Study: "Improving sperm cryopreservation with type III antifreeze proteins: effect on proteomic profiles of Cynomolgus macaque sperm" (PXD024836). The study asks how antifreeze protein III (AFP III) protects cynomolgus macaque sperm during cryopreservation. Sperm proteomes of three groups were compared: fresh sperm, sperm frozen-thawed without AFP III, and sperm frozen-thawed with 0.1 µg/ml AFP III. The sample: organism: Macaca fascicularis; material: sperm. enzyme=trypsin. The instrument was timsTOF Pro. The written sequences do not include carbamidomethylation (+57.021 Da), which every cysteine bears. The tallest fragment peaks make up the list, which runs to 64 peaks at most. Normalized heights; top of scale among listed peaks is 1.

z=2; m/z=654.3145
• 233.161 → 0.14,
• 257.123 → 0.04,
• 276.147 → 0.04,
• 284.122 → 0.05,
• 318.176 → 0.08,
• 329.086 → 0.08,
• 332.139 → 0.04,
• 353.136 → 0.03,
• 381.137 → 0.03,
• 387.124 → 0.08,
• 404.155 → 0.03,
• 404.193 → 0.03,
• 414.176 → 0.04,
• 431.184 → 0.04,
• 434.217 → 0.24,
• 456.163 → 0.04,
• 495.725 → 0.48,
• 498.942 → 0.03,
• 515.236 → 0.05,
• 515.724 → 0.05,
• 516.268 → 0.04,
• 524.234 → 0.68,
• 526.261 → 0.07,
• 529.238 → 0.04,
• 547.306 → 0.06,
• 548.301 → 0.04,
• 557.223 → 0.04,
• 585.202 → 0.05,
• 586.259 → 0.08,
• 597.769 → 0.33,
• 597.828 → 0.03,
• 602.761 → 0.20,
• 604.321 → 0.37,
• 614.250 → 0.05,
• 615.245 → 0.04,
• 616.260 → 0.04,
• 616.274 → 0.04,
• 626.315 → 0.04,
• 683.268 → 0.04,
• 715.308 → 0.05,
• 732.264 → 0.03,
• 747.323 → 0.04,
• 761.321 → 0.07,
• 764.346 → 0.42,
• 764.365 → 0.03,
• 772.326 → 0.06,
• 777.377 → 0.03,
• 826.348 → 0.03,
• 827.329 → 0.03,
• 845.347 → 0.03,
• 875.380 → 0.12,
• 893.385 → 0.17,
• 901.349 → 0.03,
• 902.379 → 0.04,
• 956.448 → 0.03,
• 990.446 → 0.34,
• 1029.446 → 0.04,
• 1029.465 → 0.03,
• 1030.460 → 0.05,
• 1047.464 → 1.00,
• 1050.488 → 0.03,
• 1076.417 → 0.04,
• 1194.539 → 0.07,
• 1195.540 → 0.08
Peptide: LFGPECGLSAEK (confident)
PTMs: only the fixed ones; Elemental formula: C57H90N14O19S; Theoretical neutral mass: 1306.6227 Da; Precursor mass error: -6.3 ppm; Matched intensity: 68%; Neutral mass: 1306.614 Da; Stretches of unproven order: S9-A10, E11-K12
Peak identities: y2 +EK at 276.147; y4 +SA at 434.217; y5 +L at 547.306; y6 +G at 604.321; y7 +C at 764.365; y8 +E at 893.385; y9 +P at 990.446; y9++ at 495.725; y10 +G at 1047.464; y10++ at 524.234; y11 +F at 1194.539; y11++ at 597.769; b3 +LFG at 318.176; b7 at 761.321; y7-NH3 at 747.323; y8-H2O at 875.380; y10-H2O at 1029.465; y10-H2O++ at 515.236; y10-NH3++ at 515.724; b5-H2O at 526.261; a2 at 233.161; internal GPE at 284.122; internal FGPE at 431.184; y11 iso1 at 1195.540